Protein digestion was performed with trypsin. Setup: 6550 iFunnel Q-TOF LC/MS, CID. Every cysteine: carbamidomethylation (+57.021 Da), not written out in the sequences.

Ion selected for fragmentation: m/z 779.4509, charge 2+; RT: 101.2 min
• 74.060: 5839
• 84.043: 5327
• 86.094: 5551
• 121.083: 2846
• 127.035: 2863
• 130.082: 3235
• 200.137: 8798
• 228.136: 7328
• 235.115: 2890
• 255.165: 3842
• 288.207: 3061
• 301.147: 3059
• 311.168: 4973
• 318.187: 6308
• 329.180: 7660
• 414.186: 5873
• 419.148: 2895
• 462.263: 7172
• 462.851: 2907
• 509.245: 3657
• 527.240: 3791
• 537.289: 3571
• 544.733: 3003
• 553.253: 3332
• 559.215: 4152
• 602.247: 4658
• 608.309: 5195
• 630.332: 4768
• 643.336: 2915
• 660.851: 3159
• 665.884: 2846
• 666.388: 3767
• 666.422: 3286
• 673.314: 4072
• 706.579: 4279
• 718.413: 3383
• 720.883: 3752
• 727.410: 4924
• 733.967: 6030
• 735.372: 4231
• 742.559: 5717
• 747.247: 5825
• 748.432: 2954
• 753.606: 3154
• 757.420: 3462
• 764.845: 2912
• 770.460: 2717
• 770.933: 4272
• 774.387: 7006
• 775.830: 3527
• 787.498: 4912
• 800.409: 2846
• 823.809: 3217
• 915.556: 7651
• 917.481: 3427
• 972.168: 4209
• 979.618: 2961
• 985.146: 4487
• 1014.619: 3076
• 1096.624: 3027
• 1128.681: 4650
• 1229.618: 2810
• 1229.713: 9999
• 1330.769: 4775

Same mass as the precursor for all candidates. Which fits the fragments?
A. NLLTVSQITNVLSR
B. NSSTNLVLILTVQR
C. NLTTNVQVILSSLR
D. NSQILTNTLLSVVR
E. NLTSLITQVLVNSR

C, peptide NLTTNVQVILSSLR. Matched b and y ions by option: 3 for A, 0 for B, 11 for C, 1 for D and 5 for E.

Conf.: confident
Assignments: 462.263 = y4+ | 787.498 = y7+ | 915.556 = y8+ | 1014.619 = y9+ | 1229.713 = y11+ | 1330.769 = y12+ | 665.884 = y12++ | 228.136 = b2+ | 329.180 = b3+ | 643.336 = b6+ | 1096.624 = b10+ | 311.168 = b3-H2O+ | 527.240 = b5-NH3+ | 200.137 = a2+ | 770.933 = parent-NH3++ | 74.060 = immonium T | 84.043 = immonium Q-NH3 | 86.094 = immonium L/I | 666.388 = y12++ M+1